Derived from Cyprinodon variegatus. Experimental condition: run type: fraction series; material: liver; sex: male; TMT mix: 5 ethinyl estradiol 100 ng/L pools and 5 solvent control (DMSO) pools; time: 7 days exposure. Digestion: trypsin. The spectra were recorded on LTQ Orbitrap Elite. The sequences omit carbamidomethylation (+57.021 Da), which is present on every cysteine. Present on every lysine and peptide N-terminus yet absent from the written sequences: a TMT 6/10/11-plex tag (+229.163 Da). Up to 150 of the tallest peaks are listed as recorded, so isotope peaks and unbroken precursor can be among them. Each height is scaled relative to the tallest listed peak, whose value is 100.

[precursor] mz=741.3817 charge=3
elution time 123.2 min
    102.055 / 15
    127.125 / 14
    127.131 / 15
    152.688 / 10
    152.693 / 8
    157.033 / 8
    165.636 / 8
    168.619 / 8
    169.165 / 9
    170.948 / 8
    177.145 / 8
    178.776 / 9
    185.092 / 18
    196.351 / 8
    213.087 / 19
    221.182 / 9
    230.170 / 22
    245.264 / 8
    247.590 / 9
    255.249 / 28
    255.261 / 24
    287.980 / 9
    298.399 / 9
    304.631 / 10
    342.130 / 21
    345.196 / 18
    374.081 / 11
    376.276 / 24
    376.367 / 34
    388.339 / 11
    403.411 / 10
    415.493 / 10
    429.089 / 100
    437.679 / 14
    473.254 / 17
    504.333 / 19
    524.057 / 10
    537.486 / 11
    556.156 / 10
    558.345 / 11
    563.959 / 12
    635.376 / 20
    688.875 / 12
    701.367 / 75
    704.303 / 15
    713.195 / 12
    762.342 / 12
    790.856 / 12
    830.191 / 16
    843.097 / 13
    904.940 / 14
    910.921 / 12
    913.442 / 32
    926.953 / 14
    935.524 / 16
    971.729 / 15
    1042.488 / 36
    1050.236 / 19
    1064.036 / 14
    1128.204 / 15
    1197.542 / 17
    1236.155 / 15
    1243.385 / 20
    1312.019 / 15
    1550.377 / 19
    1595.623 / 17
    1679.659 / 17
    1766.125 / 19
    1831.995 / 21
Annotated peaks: y1 +K 376.28; y2 +Q 504.33; y3 +M 635.38; b1 +D 345.20; b2 +Q 473.25; b4 +LD 701.37; b6 +PD 913.44; b7 +E 1042.49; a3 558.35; internal-PDE 342.13; imm E 102.06; intact tag 230.17; reporter 127.13; reporter 127.13
Match: DQLDPDELETTTMQK (99%)
Modifications: only the fixed ones
Monoisotopic mass: 2221.1190 Da
Mass error: +1.9 ppm
Share of listed intensity explained: 29%
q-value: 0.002
Observed mass: 2221.123 Da